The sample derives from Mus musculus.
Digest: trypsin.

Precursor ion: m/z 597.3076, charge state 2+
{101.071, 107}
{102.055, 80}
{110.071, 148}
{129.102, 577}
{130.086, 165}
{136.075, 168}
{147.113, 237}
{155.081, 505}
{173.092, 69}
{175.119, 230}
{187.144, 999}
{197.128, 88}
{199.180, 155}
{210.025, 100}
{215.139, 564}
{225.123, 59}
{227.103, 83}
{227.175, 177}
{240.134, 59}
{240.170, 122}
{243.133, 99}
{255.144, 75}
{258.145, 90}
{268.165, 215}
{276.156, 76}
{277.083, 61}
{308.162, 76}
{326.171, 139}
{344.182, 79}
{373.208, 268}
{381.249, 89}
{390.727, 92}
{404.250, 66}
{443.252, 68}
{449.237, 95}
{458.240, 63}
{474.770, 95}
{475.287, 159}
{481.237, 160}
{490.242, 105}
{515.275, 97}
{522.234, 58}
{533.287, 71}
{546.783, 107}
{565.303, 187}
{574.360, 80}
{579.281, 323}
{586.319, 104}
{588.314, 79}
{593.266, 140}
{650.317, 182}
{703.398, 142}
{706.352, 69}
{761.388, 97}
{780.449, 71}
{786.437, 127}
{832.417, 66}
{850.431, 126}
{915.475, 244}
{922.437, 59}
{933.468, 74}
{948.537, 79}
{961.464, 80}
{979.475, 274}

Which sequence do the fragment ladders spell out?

The uncharged mass of the precursor at m/z 597.3076 (2+) is 1192.601 Da.

The y series goes from the C-terminus, and its starting value is water plus a proton (19.018):
y1 147.113: +128.095 = K
y2 276.156: +129.043 = E
y3 404.250: +128.094 = K
y4 475.287: +71.037 = A
y5 574.360: +99.073 = V
y6 703.398: +129.038 = E
y7 850.431: +147.033 = M(+15.99)
y8 979.475: +129.044 = E
Remaining mass between the last y ion and MH+: 214.13 = a gap consistent with L/I + T

b series, reading in from the N-terminus, initial value a proton (1.007):
b2 215.139: +214.132 = a gap consistent with L/I + T
b3 344.182: +129.043 = E

Together the steps give (214.132 Da)EM(ox)EVAKEK, with each open stretch written as its mass.

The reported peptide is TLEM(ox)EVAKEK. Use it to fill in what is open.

Gap 214.132 -> TL (214.132)
Whole peptide: calculated 1192.601 Da, measured 1192.601.

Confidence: 99%
Labelled peaks: 102.06 = immonium E, 129.10 = y1-H2O, 130.09 = y1-NH3, 147.11 = y1, 187.14 = a2, 197.13 = b2-H2O, 215.14 = b2, 258.15 = y2-H2O, 276.16 = y2, 326.17 = b3-H2O, 344.18 = b3, 404.25 = y3, 458.24 = y8-CH4SO++, 475.29 = y4, 481.24 = y8-H2O++, 490.24 = y8++, 546.78 = y9++, 574.36 = y5, 703.40 = y6, 786.44 = y7-CH4SO, 832.42 = y7-H2O, 850.43 = y7, 915.48 = y8-CH4SO, 961.46 = y8-H2O, 979.48 = y8